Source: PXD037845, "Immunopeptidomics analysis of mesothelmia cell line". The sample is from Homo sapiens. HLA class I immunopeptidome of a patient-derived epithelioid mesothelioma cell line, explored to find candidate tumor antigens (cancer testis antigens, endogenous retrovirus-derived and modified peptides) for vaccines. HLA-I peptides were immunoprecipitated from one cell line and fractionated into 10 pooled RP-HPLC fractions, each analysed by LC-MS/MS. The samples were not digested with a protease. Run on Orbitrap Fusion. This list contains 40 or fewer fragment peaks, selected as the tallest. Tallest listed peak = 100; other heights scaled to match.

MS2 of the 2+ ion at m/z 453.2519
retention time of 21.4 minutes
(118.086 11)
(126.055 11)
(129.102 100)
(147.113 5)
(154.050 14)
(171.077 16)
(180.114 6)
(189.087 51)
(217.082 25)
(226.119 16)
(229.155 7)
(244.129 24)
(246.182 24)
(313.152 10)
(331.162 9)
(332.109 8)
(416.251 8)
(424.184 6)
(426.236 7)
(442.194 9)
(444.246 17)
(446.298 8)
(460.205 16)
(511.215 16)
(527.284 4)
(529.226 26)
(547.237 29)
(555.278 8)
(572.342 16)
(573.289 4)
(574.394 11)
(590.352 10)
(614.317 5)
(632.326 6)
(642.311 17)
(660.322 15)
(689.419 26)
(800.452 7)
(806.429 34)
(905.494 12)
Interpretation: SEDKLSVK (confidence 80%); SEDKSIKV (confidence 10%)
Another sequence also explains some of the peaks.
Neutral mass: 904.489 Da
Fragment matches (best match): 129.102 -> y1-H2O+, 189.087 -> a2+, 689.419 -> y6+, 217.082 -> b2+, 246.182 -> y2+, 444.246 -> p-H2O++, 642.311 -> b6-H2O+, 460.205 -> b4+, 660.322 -> b6+, 905.494 -> p+, 574.394 -> y5+, 442.194 -> b4-H2O+, 446.298 -> y4+, 555.278 -> b5-H2O+, 332.109 -> b3+, 800.452 -> y7-H2O+, 229.155 -> y2-NH3+, 632.326 -> a6+, 147.113 -> y1+, 573.289 -> b5+